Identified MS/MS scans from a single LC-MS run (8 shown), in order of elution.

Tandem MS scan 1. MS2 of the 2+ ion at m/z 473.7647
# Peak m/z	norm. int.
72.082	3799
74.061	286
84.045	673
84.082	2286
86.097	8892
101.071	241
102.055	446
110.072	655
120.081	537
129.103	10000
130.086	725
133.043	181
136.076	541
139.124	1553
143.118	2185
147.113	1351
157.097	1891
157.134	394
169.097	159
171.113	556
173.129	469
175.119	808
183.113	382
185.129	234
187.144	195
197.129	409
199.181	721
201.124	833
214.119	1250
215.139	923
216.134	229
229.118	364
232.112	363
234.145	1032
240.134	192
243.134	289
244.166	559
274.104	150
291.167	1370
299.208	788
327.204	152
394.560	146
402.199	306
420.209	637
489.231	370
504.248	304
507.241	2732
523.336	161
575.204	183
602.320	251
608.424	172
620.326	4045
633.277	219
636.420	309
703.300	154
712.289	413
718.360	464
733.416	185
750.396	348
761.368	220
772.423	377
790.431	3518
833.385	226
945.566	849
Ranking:
1. GVGIISEGSK (confidence 0.99)
Theoretical neutral mass: 945.5131 Da; Precursor mass error: +1.8 ppm; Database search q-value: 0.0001; From protein: Sodium/potassium-transporting ATPase subunit alpha (G4VGA5); Protein positions: 623-632; Protein's organism: Schistosoma mansoni; Observed mass: 945.515 Da
Assigned peaks: immonium V (72.08) | immonium E-18 (84.05) | immonium K-17 (84.08) | immonium L/I (86.10) | immonium E (102.06) | a2 (129.10) | y1-17 (130.09) | int GI-28 (143.12) | y1 (147.11) | b2 (157.10) | int GI (171.11) | int IS-28 (173.13) | int IS-18 (183.11) | int IS (201.12) | b3 (214.12) | y2-18 (216.13) | y2 (234.15) | int SEG (274.10) | y3 (291.17) | a4 (299.21) | b4 (327.20) | y4-18 (402.20) | y4 (420.21) | y5-18 (489.23) | y5 (507.24) | y6-18 (602.32) | y6 (620.33) | y7 (733.42) | y8-18 (772.42) | y8 (790.43)

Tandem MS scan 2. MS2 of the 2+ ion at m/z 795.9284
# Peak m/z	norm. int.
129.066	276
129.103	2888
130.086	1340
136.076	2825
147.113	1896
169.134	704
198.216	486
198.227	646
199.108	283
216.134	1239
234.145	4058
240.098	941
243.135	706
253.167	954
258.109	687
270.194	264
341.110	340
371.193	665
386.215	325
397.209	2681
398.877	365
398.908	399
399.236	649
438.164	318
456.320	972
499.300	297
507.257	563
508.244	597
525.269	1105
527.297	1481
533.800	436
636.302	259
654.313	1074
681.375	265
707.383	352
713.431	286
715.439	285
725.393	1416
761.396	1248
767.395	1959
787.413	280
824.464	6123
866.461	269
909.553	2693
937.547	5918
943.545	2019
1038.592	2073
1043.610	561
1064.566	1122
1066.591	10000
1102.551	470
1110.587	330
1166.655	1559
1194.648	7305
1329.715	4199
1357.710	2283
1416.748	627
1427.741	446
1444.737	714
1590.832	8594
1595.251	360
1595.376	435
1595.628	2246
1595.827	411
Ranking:
1. IREQPTVLEQYSK (confidence 0.99)
Theoretical neutral mass: 1589.8413 Da; Precursor mass error: +0.6 ppm; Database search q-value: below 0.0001; From protein: 2-oxoglutarate dehydrogenase complex component E1 (A0A3Q0KF78); Protein positions: 513-525; Protein's organism: Schistosoma mansoni; Observed mass: 1589.842 Da
Assigned peaks: y1-18 (129.10) | y1-17 (130.09) | immonium Y (136.08) | y1 (147.11) | int PT (199.11) | y2-18 (216.13) | y2 (234.15) | int EQ-18 (240.10) | int LE (243.14) | b2-17 (253.17) | int EQ (258.11) | b2 (270.19) | int LEQ (371.19) | y3 (397.21) | b3 (399.24) | a4 (499.30) | y4-18 (507.26) | y4-17 (508.24) | y4 (525.27) | b4 (527.30) | b9(2+) (533.80) | y5-18 (636.30) | y5 (654.31) | b6-18 (707.38) | b6 (725.39) | y6 (767.40) | p-17(2+) (787.41) | b7 (824.46) | y7 (866.46) | a8 (909.55) | b8 (937.55) | a9 (1038.59) | y9 (1064.57) | b9 (1066.59) | a10 (1166.66) | b10 (1194.65) | a11 (1329.72) | b11 (1357.71) | a12 (1416.75) | b12 (1444.74)

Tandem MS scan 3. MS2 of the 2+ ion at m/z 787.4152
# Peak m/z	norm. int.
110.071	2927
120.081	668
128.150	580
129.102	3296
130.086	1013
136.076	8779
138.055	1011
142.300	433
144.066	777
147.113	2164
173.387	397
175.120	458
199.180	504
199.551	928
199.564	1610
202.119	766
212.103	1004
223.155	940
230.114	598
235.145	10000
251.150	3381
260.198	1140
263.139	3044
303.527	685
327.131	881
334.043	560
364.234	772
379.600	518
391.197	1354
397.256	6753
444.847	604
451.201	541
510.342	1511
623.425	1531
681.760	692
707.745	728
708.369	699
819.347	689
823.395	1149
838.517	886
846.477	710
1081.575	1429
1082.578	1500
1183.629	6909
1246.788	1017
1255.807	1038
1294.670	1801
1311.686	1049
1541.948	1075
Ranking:
1. YVQTDESQLIHIK (confidence 0.99)
Theoretical neutral mass: 1572.8148 Da; Precursor mass error: +0.7 ppm; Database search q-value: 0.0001; From protein: Protein CASC3 (A0A5K4F2I5); Protein positions: 820-832; Protein's organism: Schistosoma mansoni; Observed mass: 1572.816 Da
Assigned peaks: immonium H (110.07) | y1-18 (129.10) | y1-17 (130.09) | immonium Y (136.08) | y1 (147.11) | int QT-28 (202.12) | int QT-18 (212.10) | int IH-28 (223.16) | int QT (230.11) | a2 (235.15) | int IH (251.15) | y2 (260.20) | b2 (263.14) | int LIH (364.23) | b3 (391.20) | y3 (397.26) | y4 (510.34) | y5 (623.43) | y7 (838.52) | y9 (1082.58) | y10 (1183.63) | y11-17 (1294.67) | y11 (1311.69)

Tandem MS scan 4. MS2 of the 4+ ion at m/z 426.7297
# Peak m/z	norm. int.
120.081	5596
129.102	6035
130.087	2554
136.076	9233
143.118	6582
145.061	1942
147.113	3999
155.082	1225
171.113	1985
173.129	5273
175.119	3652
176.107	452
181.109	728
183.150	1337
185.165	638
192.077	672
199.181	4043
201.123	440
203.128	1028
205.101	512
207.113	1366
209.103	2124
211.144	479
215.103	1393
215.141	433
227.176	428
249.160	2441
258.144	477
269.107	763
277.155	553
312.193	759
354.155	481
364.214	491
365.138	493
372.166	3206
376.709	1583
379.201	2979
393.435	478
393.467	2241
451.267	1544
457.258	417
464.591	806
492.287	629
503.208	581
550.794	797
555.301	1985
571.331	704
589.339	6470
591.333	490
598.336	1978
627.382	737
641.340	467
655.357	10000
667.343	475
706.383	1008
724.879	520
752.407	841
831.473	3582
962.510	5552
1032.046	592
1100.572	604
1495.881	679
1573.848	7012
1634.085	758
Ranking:
1. SGLIYAHMNKPITMK (confidence 0.99)
Theoretical neutral mass: 1702.8899 Da; Precursor mass error: -0.1 ppm; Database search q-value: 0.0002; Observed mass: 1702.890 Da
Assigned peaks: y1-18 (129.10) | y1-17 (130.09) | immonium Y (136.08) | b2 (145.06) | y1 (147.11) | b3 (258.14) | int PIT (312.19) | int YAH (372.17) | y3 (379.20) | y4 (492.29) | int YAHM (503.21) | y5-18 (571.33) | y5 (589.34) | y11(2+) (667.34) | y7 (831.47) | y8 (962.51)

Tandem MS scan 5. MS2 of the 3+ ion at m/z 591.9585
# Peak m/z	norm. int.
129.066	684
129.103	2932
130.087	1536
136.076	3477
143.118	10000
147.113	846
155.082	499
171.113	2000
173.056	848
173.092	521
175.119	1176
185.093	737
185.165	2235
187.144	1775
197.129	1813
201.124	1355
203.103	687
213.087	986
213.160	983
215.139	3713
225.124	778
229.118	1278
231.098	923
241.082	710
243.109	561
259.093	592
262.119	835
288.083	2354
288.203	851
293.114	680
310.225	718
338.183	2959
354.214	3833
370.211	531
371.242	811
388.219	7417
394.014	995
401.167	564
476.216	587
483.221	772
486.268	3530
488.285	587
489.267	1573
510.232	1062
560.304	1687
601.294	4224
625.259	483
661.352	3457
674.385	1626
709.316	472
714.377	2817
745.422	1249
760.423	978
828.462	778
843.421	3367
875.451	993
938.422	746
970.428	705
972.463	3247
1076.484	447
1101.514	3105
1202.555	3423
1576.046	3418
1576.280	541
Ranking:
1. TTAGYYELDVTATPGSK (confidence 0.99)
Theoretical neutral mass: 1772.8469 Da; Precursor mass error: +3.8 ppm; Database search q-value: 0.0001; From protein: Dolichyl-diphosphooligosaccharide--protein glycosyltransferase subunit 2 (G4LWX4); Protein positions: 372-388; Protein's organism: Schistosoma mansoni; Observed mass: 1772.854 Da
Assigned peaks: y1-18 (129.10) | y1-17 (130.09) | immonium Y (136.08) | y1 (147.11) | b2-18 (185.09) | b2 (203.10) | y4-18 (370.21) | y4 (388.22) | b5-18 (476.22) | y5 (489.27) | y6 (560.30) | y7 (661.35) | y8 (760.42) | y9 (875.45)

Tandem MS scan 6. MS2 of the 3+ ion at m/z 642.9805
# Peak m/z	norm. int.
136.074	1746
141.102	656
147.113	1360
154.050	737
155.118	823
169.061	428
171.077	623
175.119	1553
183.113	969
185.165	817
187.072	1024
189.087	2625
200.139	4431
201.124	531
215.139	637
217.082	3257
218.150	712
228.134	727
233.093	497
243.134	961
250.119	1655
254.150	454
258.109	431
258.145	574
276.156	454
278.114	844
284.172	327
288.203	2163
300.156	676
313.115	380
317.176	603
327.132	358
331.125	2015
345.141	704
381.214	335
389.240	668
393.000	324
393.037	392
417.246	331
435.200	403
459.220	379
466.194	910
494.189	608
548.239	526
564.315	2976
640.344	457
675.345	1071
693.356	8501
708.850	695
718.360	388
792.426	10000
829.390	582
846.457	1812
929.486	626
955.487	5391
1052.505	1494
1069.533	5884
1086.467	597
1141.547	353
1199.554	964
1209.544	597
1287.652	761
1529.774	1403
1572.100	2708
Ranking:
1. NIQESFNTM(+15.99)SEQLLEK (confidence 0.90)
Theoretical neutral mass: 1925.9041 Da; Precursor mass error: +8.1 ppm; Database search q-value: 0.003; From protein: HAMP domain-containing protein (A0A5K4F9F2); Protein positions: 32-47; Protein's organism: Schistosoma mansoni; Observed mass: 1925.920 Da
Assigned peaks: y1 (147.11) | a2 (200.14) | b2 (228.13) | y2-18 (258.15) | y2 (276.16) | y3 (389.24) | y7 (846.46)

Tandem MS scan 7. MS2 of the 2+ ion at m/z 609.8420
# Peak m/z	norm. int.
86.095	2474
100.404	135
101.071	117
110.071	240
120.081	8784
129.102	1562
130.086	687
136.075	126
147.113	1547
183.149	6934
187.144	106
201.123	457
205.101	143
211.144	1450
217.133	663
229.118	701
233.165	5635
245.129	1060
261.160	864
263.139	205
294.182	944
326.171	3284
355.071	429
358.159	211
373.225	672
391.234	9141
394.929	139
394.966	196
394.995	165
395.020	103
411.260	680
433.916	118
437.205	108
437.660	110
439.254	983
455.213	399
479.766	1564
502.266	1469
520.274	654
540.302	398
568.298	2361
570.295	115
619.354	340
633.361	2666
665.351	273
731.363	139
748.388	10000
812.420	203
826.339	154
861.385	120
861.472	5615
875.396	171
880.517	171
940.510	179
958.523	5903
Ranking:
1. FLPIDLEPFK (confidence 0.99)
Theoretical neutral mass: 1217.6696 Da; Precursor mass error: -0.1 ppm; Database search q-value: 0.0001; From protein: NADH dehydrogenase [ubiquinone] 1 beta subcomplex subunit 6 (G4VSL8); Protein positions: 40-49; Protein's organism: Schistosoma mansoni; Observed mass: 1217.669 Da
Assigned peaks: immonium L/I (86.10) | immonium F (120.08) | y1-18 (129.10) | y1-17 (130.09) | y1 (147.11) | int LP-28 (183.15) | int ID-28 (201.12) | int LP (211.14) | int PF-28 (217.13) | int ID (229.12) | a2 (233.17) | int PF (245.13) | b2 (261.16) | y2 (294.18) | int PID (326.17) | int DLE (358.16) | y3-18 (373.23) | y3 (391.23) | int LPID (439.25) | int DLEP (455.21) | y8(2+) (479.77) | y4-18 (502.27) | y4 (520.27) | int PIDLE (568.30) | y5 (633.36) | int PIDLEP (665.35) | y6-17 (731.36) | y6 (748.39) | y7 (861.47) | y8-18 (940.51) | y8 (958.52)

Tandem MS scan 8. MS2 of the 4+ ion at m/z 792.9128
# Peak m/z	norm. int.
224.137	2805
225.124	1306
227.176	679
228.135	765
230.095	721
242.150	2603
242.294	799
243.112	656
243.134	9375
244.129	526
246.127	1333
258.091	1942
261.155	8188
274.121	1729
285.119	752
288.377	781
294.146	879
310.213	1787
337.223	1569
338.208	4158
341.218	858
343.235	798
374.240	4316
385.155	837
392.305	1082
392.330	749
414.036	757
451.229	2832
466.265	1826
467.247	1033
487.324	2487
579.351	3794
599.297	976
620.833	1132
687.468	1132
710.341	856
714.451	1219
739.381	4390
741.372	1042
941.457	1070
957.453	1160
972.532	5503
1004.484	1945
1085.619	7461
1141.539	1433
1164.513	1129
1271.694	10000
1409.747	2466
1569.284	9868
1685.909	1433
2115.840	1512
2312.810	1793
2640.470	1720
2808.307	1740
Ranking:
1. QIIEIC(+57.02)PC(+57.02)LNKDYLHWLEENLLLNK (confidence 0.90)
Theoretical neutral mass: 3167.6148 Da; Precursor mass error: +2.3 ppm; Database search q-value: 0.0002; From protein: Smp_201600 (G4VCZ2); Protein positions: 84-108; Protein's organism: Schistosoma mansoni; Observed mass: 3167.622 Da
Assigned peaks: b2-18 (224.14) | b2-17 (225.12) | int II (227.18) | int LN (228.14) | int C(+57.02)P-28 (230.10) | b2 (242.15) | int IE (243.13) | y2-17 (244.13) | int IC(+57.02)-28 (246.13) | int C(+57.02)P (258.09) | y2 (261.16) | int IC(+57.02) (274.12) | b3-18 (337.22) | b3-17 (338.21) | int NLL (341.22) | y3 (374.24) | b4-18 (466.27) | b4-17 (467.25) | y4 (487.32) | b5-18 (579.35) | y6 (714.45) | b6-18 (739.38) | y8 (972.53) | y9 (1085.62) | y10 (1271.69)

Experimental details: Biological source: Schistosoma mansoni. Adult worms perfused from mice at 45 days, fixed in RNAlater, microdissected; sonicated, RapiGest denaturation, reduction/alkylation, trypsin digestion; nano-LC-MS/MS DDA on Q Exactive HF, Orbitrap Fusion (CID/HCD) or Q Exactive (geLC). Recorded for this sample: material: esophageal fragment; time: adult, 45 days after mouse infection. The protein sample was treated with trypsin for digestion.